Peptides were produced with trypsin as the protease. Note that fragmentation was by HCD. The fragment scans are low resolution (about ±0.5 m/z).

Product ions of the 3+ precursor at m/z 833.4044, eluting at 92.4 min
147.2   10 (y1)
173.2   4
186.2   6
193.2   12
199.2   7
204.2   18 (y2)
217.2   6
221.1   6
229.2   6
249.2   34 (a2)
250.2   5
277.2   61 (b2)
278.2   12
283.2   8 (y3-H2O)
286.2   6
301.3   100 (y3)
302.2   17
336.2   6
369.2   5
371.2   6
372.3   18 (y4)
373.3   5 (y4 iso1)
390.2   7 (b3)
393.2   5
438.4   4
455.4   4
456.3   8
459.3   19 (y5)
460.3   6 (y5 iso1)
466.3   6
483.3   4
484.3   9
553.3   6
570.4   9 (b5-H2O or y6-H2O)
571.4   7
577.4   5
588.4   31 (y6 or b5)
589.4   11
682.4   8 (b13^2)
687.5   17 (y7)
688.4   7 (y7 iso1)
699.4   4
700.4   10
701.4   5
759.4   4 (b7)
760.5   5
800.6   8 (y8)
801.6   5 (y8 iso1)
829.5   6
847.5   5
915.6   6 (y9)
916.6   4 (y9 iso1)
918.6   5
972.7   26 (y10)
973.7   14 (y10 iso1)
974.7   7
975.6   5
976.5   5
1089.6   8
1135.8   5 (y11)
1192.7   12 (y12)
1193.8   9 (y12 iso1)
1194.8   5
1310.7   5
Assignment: FEIPTNGLSEFAGYGDLVESAPGK
P(correct): 99%
PTMs: none
Molecular formula: C113H168N26O38
Theoretical neutral mass: 2497.2013 Da
Mass error: -4.0 ppm
Share of listed intensity explained: 64%
Backbone bonds with an ion: 14 of 23
Observed mass: 2497.191 Da
Peptide ends: one end was not made by the enzyme
Order taken from the database: F1-E2, P4-G7, L8-A12, V18-E19